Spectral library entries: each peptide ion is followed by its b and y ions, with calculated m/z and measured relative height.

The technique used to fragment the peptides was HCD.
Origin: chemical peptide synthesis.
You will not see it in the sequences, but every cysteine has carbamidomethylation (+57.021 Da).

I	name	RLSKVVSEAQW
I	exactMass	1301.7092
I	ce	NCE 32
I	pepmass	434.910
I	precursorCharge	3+
• 205.097,100 (y1)
• 270.192,12 (b2)
• 292.698,24 (b5++)
• 342.232,16 (b6++)
• 357.224,16 (b3)
• 385.748,8 (b7++)
• 450.269,18 (b8++)
• 485.319,56 (b4)
• 485.788,31 (b9++)
• 549.817,14 (b10++)
• 584.388,54 (b5)
• 683.456,44 (b6)
• 770.488,10 (b7)
• 899.531,20 (b8)
• 970.568,14 (b9)
//

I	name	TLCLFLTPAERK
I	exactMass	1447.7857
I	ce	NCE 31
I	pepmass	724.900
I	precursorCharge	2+
• 147.113,5 (y1)
• 215.139,19 (b2)
• 303.214,8 (y2)
• 375.170,48 (b3)
• 407.743,1 (y7++)
• 481.277,4 (y8++)
• 488.254,13 (b4)
• 537.819,1 (y9++)
• 600.346,78 (y5)
• 617.834,29 (y10++)
• 635.322,9 (b5)
• 674.376,4 (y11++)
• 701.394,71 (y6)
• 748.406,2 (b6)
• 814.478,74 (y7)
• 961.547,100 (y8)
• 1074.631,46 (y9)
• 1234.661,32 (y10)
//

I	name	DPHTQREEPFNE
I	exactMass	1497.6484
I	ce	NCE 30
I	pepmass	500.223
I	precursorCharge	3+
• 148.060,55 (y1)
• 213.087,3 (b2)
• 262.103,13 (y2)
• 350.146,7 (b3)
• 368.180,2 (b6++)
• 432.702,4 (b7++)
• 497.223,100 (b8++)
• 506.225,2 (y4)
• 545.749,75 (b9++)
• 619.283,48 (b10++)
• 676.305,10 (b11++)
• 993.438,7 (b8)
//

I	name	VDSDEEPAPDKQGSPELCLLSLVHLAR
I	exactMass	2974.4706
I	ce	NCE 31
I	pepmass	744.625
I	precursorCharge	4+
• 175.119,21 (y1)
• 215.103,18 (b2)
• 246.156,18 (y2)
• 248.653,7 (y4++)
• 302.135,23 (b3)
• 359.240,20 (y3)
• 398.245,17 (y7++)
• 417.162,15 (b4)
• 454.787,11 (y8++)
• 496.299,63 (y4)
• 507.625,21 (y13+++)
• 511.329,11 (y9++)
• 546.204,9 (b5)
• 591.345,17 (y10++)
• 595.367,51 (y5)
• 641.028,11 (y17+++)
• 647.887,14 (y11++)
• 675.247,14 (b6)
• 708.452,31 (y6)
• 711.721,48 (y19+++)
• 712.408,41 (y12++)
• 735.400,12 (y20+++)
• 760.935,51 (y13++)
• 767.751,95 (y21+++)
• 795.484,100 (y7)
• 804.451,10 (y14++)
• 832.961,7 (y15++)
• 892.122,13 (y24+++)
• 896.991,7 (y16++)
• 908.568,65 (y8)
• 921.132,7 (y25+++)
• 1021.652,24 (y9)
• 1067.078,23 (y19++)
• 1151.123,18 (y21++)
• 1181.682,25 (y10)
//

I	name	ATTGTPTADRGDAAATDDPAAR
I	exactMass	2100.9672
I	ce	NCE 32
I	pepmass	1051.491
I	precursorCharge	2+
• 175.119,6 (y1)
• 414.246,100 (y4)
• 529.262,14 (b6)
• 529.273,14 (y5)
• 643.802,9 (b14++)
• 643.808,9 (y13++)
• 644.300,7 (y6)
• 887.422,2 (y9)
• 958.459,6 (y10)
• 1029.496,7 (b11)
• 1144.523,8 (b12)
• 1286.597,2 (b14)
• 1286.608,2 (y13)
• 1458.682,2 (b16)
• 1573.709,8 (b17)
• 1573.720,8 (y16)
• 1688.736,35 (b18)
//

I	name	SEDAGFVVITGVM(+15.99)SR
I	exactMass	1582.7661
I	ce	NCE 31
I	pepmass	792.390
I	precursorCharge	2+
• 175.119,14 (y1)
• 217.082,24 (b2)
• 262.151,8 (y2)
• 332.109,48 (b3)
• 403.146,8 (b4)
• 409.186,8 (y3)
• 460.167,13 (b5)
• 508.255,4 (y4)
• 565.276,37 (y5)
• 607.236,21 (b6)
• 666.324,56 (y6)
• 706.304,14 (b7)
• 779.408,70 (y7)
• 805.373,3 (b8)
• 878.476,100 (y8)
• 977.545,56 (y9)
• 1124.613,17 (y10)
• 1181.635,20 (y11)
• 1252.672,6 (y12)
//

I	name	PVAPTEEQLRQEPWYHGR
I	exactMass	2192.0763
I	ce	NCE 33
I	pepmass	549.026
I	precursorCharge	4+
• 175.119,9 (y1)
• 185.103,5 (y3++)
• 197.128,60 (b2)
• 232.140,9 (y2)
• 266.635,6 (y4++)
• 268.166,33 (b3)
• 369.199,27 (y3)
• 408.201,18 (y6++)
• 532.263,31 (y4)
• 561.301,2 (b10++)
• 595.309,5 (b6)
• 610.296,4 (y14+++)
• 614.802,8 (y9++)
• 625.330,2 (b11++)
• 642.647,100 (y15+++)
• 666.326,22 (y16+++)
• 671.344,9 (y10++)
• 689.852,12 (b12++)
• 718.342,10 (y5)
• 735.373,13 (y11++)
• 738.378,4 (b13++)
• 799.895,23 (y12++)
• 815.395,22 (y6)
• 864.416,38 (y13++)
• 914.940,67 (y14++)
• 963.466,21 (y15++)
• 998.985,2 (y16++)
//